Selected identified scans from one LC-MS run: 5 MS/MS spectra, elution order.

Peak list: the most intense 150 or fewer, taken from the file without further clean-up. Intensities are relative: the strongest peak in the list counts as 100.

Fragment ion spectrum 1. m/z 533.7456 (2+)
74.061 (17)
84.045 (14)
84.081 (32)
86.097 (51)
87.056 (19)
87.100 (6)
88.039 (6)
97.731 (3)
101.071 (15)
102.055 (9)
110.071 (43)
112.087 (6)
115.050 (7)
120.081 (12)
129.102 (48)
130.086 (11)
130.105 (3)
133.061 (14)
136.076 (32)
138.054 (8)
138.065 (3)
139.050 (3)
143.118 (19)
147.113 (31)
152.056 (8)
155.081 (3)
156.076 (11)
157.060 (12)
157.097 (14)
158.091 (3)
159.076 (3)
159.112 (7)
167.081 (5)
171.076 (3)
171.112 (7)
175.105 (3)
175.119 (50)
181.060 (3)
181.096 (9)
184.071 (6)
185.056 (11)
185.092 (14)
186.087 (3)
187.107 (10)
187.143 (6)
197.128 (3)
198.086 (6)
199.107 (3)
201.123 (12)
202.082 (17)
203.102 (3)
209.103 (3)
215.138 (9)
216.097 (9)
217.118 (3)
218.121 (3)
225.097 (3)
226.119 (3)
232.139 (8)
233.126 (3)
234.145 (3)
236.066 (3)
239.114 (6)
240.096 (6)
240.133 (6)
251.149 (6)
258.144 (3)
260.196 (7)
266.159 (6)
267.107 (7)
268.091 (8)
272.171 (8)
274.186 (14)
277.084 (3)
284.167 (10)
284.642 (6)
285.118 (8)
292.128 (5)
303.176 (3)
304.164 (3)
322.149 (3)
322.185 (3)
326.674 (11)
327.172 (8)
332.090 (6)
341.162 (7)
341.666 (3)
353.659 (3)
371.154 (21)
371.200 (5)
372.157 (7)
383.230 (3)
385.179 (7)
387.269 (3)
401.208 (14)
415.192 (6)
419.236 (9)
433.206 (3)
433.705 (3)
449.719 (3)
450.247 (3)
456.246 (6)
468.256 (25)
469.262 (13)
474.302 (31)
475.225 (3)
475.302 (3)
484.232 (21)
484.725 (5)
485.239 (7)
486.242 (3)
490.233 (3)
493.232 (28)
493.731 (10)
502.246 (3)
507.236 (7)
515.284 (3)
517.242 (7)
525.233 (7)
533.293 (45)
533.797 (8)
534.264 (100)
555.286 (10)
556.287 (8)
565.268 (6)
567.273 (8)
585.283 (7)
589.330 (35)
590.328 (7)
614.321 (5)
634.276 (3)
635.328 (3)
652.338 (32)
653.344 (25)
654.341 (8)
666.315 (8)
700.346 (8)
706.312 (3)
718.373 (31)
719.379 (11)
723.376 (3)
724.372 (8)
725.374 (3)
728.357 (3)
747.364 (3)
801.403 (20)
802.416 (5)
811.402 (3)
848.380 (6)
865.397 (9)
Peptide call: SNM[Oxidation]EDSIVR, confident, 99%
Elemental formula: C41H71N13O18S | Monoisotopic mass: 1065.4761 Da | Mass error: +0.5 ppm | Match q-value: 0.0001 | Protein: Cullin-5 (Cul5, Q9D5V5) | Measured neutral mass: 1065.477 Da
Peak labels: imm E-H2O at 84.045, imm L/I at 86.097, imm N at 87.056, imm L/I 13C at 87.100, imm D at 88.039, imm E at 102.055, imm R-NH3 at 112.087, y1-NH3 at 158.091, y1 at 175.119, b2-H2O at 184.071, b2-NH3 at 185.056, b2 at 202.082, y2 at 274.186, b3-CH4SO at 285.118, b3-NH3 at 332.090, y3 at 387.269, y7-CH4SO++ at 401.208, y7++ at 433.206, y7++ 13C at 433.705, y4 at 474.302, y4 13C at 475.302, y8++ at 490.233, precursor-NH3++ at 525.233, y5 at 589.330, y5 13C at 590.328, y6 at 718.373, y6 13C at 719.379, y7-CH4SO at 801.403, y7-NH3 at 848.380

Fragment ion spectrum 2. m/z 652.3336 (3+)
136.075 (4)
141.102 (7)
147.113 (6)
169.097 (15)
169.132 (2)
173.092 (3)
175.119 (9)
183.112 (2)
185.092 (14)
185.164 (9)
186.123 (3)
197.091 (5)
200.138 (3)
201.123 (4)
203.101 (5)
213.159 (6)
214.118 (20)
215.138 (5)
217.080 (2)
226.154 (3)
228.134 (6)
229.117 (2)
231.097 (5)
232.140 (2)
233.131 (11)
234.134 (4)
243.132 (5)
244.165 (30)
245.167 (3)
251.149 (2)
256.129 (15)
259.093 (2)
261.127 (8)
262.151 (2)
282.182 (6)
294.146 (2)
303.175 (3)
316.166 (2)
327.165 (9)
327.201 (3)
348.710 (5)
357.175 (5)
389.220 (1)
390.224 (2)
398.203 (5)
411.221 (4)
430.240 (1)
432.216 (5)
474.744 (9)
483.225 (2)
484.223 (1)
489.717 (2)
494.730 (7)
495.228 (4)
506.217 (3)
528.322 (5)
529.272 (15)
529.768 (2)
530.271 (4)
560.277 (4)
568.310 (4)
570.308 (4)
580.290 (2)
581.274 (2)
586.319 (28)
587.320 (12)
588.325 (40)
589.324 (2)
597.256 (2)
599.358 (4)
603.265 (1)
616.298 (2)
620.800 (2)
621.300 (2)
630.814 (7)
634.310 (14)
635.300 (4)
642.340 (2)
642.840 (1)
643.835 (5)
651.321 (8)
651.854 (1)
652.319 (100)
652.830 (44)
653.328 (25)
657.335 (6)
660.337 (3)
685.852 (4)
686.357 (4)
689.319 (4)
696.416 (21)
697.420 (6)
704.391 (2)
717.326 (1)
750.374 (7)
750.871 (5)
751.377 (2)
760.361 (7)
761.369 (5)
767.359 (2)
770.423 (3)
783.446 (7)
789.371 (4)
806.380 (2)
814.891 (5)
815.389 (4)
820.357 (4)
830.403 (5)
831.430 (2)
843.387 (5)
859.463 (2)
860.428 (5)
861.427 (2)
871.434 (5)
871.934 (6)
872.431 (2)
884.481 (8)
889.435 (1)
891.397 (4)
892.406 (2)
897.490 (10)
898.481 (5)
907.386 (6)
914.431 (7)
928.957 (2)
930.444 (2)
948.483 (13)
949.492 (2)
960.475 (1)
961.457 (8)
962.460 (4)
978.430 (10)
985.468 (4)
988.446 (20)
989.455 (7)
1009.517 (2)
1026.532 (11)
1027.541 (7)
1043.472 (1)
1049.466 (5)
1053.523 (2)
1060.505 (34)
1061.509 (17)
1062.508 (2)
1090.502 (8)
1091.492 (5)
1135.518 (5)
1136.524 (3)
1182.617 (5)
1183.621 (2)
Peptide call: VNLEESTGVENSPAGARPK, confident, 99%
Elemental formula: C81H135N25O31 | Monoisotopic mass: 1953.9756 Da | Mass error: +1.7 ppm | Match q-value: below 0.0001 | Protein: Sec1 family domain-containing protein 1 (Scfd1, Q8BRF7) | Measured neutral mass: 1953.979 Da
Peak labels: y1 at 147.113, a2 at 186.123, b2-NH3 at 197.091, b2 at 214.118, y2-H2O at 226.154, y2 at 244.165, y2 13C at 245.167, internal SPA at 256.129, b3 at 327.201, y7++ at 348.710, internal NLE at 357.175, y5 at 528.322, y6 at 599.358, y13++ at 642.340, y13++ 13C at 642.840, y14++ at 685.852, y14++ 13C at 686.357, y7 at 696.416, y7 13C at 697.420, y15++ at 750.374, y15++ 13C at 750.871, y15++ 13C2 at 751.377, y8 at 783.446, y16-NH3++ at 806.380, y16++ at 814.891, y16++ 13C at 815.389, y17++ at 871.434, y17++ 13C at 871.934, y17++ 13C2 at 872.431, y9 at 897.490, y10-NH3 at 1009.517, y10 at 1026.532, y10 13C at 1027.541, y12 at 1182.617, y12 13C at 1183.621

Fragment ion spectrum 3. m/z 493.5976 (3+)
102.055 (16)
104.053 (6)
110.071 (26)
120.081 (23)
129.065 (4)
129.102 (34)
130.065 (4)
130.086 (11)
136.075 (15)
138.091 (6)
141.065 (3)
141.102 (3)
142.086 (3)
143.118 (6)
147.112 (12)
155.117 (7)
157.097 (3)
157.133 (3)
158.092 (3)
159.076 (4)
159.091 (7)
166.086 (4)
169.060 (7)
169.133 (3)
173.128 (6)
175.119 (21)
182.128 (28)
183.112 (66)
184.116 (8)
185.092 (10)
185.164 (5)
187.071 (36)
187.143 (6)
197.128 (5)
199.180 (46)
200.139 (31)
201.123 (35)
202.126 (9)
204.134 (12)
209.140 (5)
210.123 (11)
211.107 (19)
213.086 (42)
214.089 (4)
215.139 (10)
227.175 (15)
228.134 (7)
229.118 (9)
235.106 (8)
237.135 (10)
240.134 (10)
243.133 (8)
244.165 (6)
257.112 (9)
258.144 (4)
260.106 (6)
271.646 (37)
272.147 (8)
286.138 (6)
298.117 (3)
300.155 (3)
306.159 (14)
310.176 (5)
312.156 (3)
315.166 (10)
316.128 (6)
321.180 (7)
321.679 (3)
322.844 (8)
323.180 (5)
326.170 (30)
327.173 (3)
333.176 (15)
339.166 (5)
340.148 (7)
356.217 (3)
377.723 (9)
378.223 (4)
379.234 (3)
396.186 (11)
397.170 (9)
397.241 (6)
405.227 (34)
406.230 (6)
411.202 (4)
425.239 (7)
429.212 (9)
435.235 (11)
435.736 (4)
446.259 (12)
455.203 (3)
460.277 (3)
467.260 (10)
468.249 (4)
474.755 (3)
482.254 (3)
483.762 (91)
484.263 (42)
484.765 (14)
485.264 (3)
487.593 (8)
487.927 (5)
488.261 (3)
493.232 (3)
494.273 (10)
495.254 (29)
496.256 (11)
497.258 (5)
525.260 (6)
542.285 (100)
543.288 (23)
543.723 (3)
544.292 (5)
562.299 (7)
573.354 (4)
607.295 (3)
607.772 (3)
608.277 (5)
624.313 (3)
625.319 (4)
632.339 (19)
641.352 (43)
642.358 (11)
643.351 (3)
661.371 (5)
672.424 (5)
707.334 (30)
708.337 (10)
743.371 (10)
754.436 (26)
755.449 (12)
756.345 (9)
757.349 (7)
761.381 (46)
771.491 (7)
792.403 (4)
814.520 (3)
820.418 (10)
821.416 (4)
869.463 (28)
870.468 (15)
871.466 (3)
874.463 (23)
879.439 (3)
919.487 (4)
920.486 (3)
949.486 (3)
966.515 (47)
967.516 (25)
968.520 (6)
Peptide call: QVEGVPDLVHVMR, confident, 99%
Elemental formula: C64H107N19O19S | Monoisotopic mass: 1477.7711 Da | Mass error: -0.1 ppm | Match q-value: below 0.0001 | Protein: Protein phosphatase 1A (Ppm1a, P49443) | Measured neutral mass: 1477.771 Da
Peak labels: imm E at 102.055, imm M at 104.053, imm H at 110.071, internal GV-CO at 129.102, internal GV at 157.097, y1-NH3 at 158.092, internal EG-CO at 159.076, internal EG-H2O at 169.060, internal VP-CO at 169.133, y1 at 175.119, internal PD-CO at 185.092, internal EG at 187.071, internal VP at 197.128, a2 at 200.139, internal VE-CO at 201.123, internal VE-CO 13C at 202.126, internal VH-CO at 209.140, b2-H2O at 210.123, b2-NH3 at 211.107, internal PD at 213.086, internal PD 13C at 214.089, b2 at 228.134, internal VE at 229.118, internal VH at 237.135, y4++ at 271.646, y4++ 13C at 272.147, internal VEG at 286.138, y2 at 306.159, internal VPD at 312.156, y5++ at 321.180, y5++ 13C at 321.679, internal PDL at 326.170, internal PDL 13C at 327.173, b3-H2O at 339.166, b3-NH3 at 340.148, y6++ at 377.723, y6++ 13C at 378.223, b4-H2O at 396.186, b4-NH3 at 397.170, y3 at 405.227, y3 13C at 406.230, internal VPDL at 425.239, y7++ at 435.235, y7++ 13C at 435.736, y8-H2O++ at 474.755, y8++ at 483.762, y8++ 13C at 484.263, y8++ 13C2 at 484.765, y8++ 13C3 at 485.264, precursor-H2O+++ at 487.593, precursor-H2O+++ 13C at 487.927, precursor-H2O+++ 13C2 at 488.261, b5-H2O at 495.254, b5-H2O 13C at 496.256, b5-H2O 13C2 at 497.258, y4-NH3 at 525.260, y4 at 542.285, y4 13C at 543.288, y4 13C2 at 544.292, internal PDLVH at 562.299, y5 at 641.352, y5 13C at 642.358, b7-H2O at 707.334, b7-H2O 13C at 708.337, y6 at 754.436, b8-H2O at 820.418, b8-H2O 13C at 821.416, y7 at 869.463, y7 13C at 870.468, y7 13C2 at 871.466, b9-H2O at 919.487, b9-H2O 13C at 920.486, y8-NH3 at 949.486, y8 at 966.515, y8 13C at 967.516, y8 13C2 at 968.520

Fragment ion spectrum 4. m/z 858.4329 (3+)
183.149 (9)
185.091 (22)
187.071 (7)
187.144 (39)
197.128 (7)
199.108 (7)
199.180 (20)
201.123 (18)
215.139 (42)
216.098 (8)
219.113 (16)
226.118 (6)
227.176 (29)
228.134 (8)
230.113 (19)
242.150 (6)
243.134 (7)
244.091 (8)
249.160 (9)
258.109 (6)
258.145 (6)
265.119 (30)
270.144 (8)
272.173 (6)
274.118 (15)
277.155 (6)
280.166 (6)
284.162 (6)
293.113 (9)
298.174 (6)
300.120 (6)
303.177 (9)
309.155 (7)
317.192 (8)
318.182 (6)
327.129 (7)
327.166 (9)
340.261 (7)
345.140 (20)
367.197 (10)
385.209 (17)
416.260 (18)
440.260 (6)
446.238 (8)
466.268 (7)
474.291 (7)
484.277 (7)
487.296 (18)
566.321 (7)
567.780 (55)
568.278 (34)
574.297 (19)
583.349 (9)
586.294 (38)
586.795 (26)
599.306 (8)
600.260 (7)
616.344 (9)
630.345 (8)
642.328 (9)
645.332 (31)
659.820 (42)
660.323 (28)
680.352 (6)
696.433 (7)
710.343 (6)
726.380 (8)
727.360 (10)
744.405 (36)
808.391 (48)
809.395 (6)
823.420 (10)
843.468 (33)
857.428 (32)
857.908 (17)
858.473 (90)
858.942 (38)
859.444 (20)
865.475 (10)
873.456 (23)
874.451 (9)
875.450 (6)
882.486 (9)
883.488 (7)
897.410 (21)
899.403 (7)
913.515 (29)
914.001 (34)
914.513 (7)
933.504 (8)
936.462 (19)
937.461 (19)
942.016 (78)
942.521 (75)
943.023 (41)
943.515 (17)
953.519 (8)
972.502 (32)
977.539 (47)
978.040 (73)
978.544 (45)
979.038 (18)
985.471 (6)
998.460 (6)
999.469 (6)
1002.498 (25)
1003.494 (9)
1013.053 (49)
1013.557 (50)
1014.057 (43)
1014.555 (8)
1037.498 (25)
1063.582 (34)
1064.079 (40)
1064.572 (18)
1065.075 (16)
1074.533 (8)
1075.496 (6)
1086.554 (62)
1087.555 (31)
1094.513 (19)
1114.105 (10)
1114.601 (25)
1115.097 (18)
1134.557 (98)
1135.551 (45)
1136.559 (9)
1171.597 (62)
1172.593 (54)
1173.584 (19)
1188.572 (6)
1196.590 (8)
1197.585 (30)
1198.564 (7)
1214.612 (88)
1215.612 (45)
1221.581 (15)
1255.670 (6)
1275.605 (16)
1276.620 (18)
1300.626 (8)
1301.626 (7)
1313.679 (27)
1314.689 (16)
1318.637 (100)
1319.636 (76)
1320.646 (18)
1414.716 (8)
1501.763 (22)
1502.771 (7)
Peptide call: ILLENLGEASSQPSPTQYAQEAAR, confident, 99%
Elemental formula: C110H177N31O40 | Monoisotopic mass: 2572.2769 Da | Mass error: -0.0 ppm | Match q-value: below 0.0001 | Protein: Intermembrane lipid transfer protein VPS13C (Vps13c, Q8BX70) | Measured neutral mass: 2572.277 Da
Peak labels: a2 at 199.180, b2 at 227.176, internal GEA at 258.109, internal PTQ-H2O at 309.155, y3 at 317.192, internal PTQ at 327.166, b3 at 340.261, internal GEAS at 345.140, y4 at 446.238, b5-NH3 at 566.321, y10++ at 567.780, y10++ 13C at 568.278, y5 at 574.297, b5 at 583.349, y6 at 645.332, y12++ at 659.820, y12++ 13C at 660.323, b6 at 696.433, y7 at 808.391, y7 13C at 809.395, b8-NH3 at 865.475, b8 at 882.486, b8 13C at 883.488, y8 at 936.462, y8 13C at 937.461, b9 at 953.519, y9 at 1037.498, y10 at 1134.557, y10 13C at 1135.551, y10 13C2 at 1136.559, y11 at 1221.581, b12 at 1255.670, y12-H2O at 1300.626, y12-H2O 13C at 1301.626, y12 at 1318.637, y12 13C at 1319.636, y12 13C2 at 1320.646

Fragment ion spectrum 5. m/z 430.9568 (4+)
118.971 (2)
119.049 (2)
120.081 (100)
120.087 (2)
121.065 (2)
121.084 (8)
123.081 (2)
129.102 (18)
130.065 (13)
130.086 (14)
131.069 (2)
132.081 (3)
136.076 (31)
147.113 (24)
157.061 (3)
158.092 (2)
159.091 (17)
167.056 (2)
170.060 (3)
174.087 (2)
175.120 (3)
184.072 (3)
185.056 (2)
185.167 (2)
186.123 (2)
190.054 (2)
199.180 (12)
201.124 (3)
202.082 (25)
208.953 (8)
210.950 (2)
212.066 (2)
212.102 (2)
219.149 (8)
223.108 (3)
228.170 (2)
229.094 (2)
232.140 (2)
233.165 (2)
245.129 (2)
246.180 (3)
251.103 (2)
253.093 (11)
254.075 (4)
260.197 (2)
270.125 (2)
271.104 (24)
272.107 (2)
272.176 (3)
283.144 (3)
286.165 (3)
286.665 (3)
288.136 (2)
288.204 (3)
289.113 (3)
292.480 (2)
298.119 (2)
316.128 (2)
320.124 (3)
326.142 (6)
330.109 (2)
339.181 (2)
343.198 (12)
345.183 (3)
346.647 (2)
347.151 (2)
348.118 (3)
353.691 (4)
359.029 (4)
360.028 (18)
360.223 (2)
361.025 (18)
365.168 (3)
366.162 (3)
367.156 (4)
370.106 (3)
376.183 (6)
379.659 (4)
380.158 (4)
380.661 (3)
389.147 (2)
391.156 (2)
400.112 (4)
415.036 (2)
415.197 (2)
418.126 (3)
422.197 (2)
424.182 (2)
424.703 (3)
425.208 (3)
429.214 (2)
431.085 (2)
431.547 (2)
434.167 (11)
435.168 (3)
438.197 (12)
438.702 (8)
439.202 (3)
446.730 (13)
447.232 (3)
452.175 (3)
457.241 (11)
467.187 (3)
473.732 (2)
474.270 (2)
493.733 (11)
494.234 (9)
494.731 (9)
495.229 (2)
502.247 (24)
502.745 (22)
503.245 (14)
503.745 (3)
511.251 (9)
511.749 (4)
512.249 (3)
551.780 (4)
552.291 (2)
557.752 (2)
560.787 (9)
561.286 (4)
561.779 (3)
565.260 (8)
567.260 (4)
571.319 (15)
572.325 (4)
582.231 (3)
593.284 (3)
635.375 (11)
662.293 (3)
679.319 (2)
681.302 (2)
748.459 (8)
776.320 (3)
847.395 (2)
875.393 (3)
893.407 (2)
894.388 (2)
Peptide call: NSNC[Carbamidomethyl]FVEWIPNNVK, fairly confident, 90%
Elemental formula: C76H113N21O23S | Monoisotopic mass: 1719.8039 Da | Mass error: -3.4 ppm | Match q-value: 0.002 | Protein: Tubulin beta-1 chain (Tubb1, A2AQ07) | Measured neutral mass: 1719.798 Da
Peak labels: imm F at 120.081, imm F 13C at 121.084, y1-H2O at 129.102, y1-NH3 at 130.086, y1 at 147.113, imm W at 159.091, a2 at 174.087, b2-H2O at 184.072, b2-NH3 at 185.056, b2 at 202.082, y2-H2O at 228.170, y2 at 246.180, y5++ at 286.165, b3 at 316.128, y3-NH3 at 343.198, y3 at 360.223, internal FVE at 376.183, internal VEW at 415.197, internal EWI at 429.214, y4-NH3 at 457.241, y4 at 474.270, y5 at 571.319, y5 13C at 572.325

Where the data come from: This sample is of Mus musculus origin. The sample: material: whole brain; genotype: wild type (Grb2 fl/fl control). The peptides come from proteins digested with trypsin. These are HCD spectra acquired on Q Exactive Plus.